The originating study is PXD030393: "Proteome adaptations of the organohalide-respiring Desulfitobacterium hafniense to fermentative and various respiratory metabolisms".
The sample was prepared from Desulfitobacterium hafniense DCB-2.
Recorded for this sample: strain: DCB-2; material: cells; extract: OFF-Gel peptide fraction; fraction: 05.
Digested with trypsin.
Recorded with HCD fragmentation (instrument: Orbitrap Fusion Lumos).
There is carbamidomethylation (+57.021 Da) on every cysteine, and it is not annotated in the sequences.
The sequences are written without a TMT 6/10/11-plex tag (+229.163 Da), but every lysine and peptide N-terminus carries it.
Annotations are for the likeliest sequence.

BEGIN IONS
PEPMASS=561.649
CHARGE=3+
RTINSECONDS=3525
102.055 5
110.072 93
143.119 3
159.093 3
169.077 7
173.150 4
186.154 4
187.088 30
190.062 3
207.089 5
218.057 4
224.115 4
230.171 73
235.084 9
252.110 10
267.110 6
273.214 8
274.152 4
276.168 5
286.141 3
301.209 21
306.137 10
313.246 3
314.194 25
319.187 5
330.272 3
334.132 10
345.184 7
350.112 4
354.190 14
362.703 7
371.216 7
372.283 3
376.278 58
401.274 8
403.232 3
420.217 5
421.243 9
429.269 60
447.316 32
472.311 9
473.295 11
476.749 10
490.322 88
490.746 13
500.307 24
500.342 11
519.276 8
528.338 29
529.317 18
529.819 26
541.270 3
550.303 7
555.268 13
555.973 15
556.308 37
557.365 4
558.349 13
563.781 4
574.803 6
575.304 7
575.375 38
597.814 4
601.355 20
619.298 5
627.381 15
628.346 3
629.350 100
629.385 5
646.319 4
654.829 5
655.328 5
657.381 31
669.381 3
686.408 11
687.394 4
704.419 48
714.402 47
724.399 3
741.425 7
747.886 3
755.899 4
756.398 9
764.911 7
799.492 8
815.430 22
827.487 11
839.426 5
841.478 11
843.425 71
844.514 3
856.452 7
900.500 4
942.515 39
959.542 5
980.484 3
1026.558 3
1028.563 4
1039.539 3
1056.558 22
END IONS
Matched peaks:
m/z 376.278: y1 +K
m/z 490.322: y2 +N
m/z 627.381: y3 +H
m/z 314.194: y3++
m/z 741.425: y4 +N
m/z 371.216: y4++
m/z 856.452: y5 +D
m/z 1026.558: y7 +GL
m/z 301.209: b1 +A
m/z 429.269: b2 +Q
m/z 528.338: b3 +V
m/z 657.381: b4 +E
m/z 714.402: b5 +G
m/z 827.487: b6 +L
m/z 942.515: b7 +D
m/z 1056.558: b8 +N
m/z 472.311: y2-H2O
m/z 473.295: y2-NH3
m/z 724.399: y4-NH3
m/z 362.703: y4-NH3++
m/z 839.426: y5-NH3
m/z 420.217: y5-NH3++
m/z 1039.539: b8-NH3
m/z 273.214: a1
m/z 401.274: a2
m/z 500.342: a3
m/z 629.385: a4
m/z 686.408: a5
m/z 799.492: a6
m/z 1028.563: a8
m/z 555.973: precursor-NH3+++
m/z 224.115: internal-NH-CO
m/z 252.110: internal-NH
m/z 286.141: internal-VEG
m/z 102.055: immonium E
m/z 110.072: immonium H
m/z 230.171: whole tag
Best hit: AQVEGLDNHNK
Est. probability: 0.99
Lower-ranked matches: none
Modified residues: only the fixed ones; Elemental formula: C66[13C]8H121N19[15N]2O23; Theoretical neutral mass: 1681.9153 Da; Bonds covered: 10 of 10; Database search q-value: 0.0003; Species: Desulfitobacterium hafniense; Observed mass: 1681.925 Da